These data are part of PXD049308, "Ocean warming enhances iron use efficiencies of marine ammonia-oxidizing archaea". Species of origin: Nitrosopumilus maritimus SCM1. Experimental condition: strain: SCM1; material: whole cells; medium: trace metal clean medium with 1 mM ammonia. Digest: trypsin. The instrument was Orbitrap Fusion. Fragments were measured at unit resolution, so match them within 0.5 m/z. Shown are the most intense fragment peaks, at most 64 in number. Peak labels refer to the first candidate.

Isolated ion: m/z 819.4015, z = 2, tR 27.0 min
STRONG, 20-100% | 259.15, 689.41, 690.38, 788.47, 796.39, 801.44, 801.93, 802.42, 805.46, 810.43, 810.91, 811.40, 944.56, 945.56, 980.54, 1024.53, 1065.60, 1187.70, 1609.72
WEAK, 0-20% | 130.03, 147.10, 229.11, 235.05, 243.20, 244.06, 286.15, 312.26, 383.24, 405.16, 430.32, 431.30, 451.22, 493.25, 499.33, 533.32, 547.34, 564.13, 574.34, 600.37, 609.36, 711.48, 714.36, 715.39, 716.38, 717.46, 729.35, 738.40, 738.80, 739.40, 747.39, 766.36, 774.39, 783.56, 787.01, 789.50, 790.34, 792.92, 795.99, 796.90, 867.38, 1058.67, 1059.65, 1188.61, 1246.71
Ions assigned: 689.41 -> y5, 788.47 -> y6 +V, 944.56 -> y8 +GV, 1058.67 -> y9 +N, 1187.70 -> y10 +E, 711.48 -> y12^2 +SF, 286.15 -> b3-H2O, 451.22 -> b4 or y3, 810.43 -> precursor-H2O^2, 789.50 -> y6+i, 1188.61 -> y10+i
Sequence: ESSFENGVVTHYLR
Confidence in the match: near certain, 99%
PTMs: none | Calculated mass: 1636.7845 Da | Share of listed intensity explained: 16% | From protein: HVO-0163 N-terminal HTH domain-containing protein (Nmar_1276, A9A1J3) | Residues: 45-58 | Observed mass: 1636.788 Da | Residues whose order the peaks leave open: E1-S2, S3-F4, G7-V8, T10-R14